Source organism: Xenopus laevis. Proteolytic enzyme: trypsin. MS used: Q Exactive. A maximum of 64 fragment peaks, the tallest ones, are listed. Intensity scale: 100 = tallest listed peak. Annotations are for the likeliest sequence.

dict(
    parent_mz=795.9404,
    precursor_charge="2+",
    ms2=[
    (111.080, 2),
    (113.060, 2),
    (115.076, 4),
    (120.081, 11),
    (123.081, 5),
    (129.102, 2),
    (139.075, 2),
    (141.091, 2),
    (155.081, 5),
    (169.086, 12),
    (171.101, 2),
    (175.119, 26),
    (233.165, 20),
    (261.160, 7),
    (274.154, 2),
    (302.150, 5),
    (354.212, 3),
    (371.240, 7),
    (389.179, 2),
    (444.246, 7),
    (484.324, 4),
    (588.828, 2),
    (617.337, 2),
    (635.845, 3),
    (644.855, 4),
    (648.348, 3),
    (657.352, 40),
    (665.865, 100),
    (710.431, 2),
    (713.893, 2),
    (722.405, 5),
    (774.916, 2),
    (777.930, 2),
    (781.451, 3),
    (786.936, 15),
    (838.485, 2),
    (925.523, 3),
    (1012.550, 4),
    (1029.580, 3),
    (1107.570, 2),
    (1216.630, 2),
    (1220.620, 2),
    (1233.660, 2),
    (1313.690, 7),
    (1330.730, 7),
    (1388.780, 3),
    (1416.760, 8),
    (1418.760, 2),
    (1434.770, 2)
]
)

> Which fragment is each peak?
665.865 is y13^2, 657.352 is y13-NH3^2, 175.119 is y1, 233.165 is a2, 786.936 is prec-H2O^2, 120.081 is imm. F, 1416.760 is b14, 1313.690 is y13-NH3, 261.160 is b2, 371.240 is y3, 1330.730 is y13, 722.405 is y14^2, 155.081 is int. PG, 302.150 is int. PGF, 1012.550 is y10-NH3, 484.324 is y4, 925.523 is y9-NH3, 1029.580 is y10, 354.212 is y3-NH3, 838.485 is y8-NH3, 1107.570 is b11, 1216.630 is y12-NH3, 389.179 is int. PGFS, 713.893 is y14-NH3^2, 588.828 is y11^2, 617.337 is y12^2, 710.431 is y6-NH3, 1233.660 is y12

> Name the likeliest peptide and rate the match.
FLPGFSSGASRLPVR, probability 0.99

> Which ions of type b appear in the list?
b2, b11 and b14.